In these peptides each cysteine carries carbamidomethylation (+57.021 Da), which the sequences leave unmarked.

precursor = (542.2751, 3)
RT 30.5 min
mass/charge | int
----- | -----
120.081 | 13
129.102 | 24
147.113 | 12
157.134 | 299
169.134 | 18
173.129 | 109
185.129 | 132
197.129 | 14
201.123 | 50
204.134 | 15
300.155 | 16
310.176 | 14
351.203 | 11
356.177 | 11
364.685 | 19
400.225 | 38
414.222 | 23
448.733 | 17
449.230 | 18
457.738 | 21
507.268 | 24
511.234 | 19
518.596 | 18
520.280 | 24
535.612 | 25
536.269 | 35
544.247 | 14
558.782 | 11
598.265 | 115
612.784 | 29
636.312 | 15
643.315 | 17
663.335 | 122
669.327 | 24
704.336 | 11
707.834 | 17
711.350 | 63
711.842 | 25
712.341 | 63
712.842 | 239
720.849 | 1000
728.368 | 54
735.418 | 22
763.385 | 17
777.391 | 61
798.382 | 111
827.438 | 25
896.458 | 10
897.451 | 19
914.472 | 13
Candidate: ALDGRSQVSISCFGK (0.99)
Mods: only the fixed ones | Molecular formula: C68H113N21O23S | Theoretical neutral mass: 1623.8039 Da | Explained intensity: 82% | Cleavages seen: 11 of 14
Interpreted peaks: imm F 120.081, y1-H2O 129.102, y1 147.113, a2 157.134, int SI-CO 173.129, b2 185.129, int SI 201.123, y2 204.134, b3 300.155, y3 351.203, y6^2 356.177, b7^2 364.685, b8^2 414.222, b9-H2O^2 448.733, y8^2 449.230, b9^2 457.738, y4 511.234, y14^3 518.596, prec-H2O^3 536.269, y5 598.265, y12^2 663.335, y6 711.350, y13-H2O^2 711.842, y13-NH3^2 712.341, y13^2 720.849, b7 728.368, y14^2 777.391, y7 798.382, b8 827.438, b9-H2O 896.458, y8 897.451, b9 914.472

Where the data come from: The sample: run type: standard. Peptides were fragmented with HCD. Material: synthetic peptides.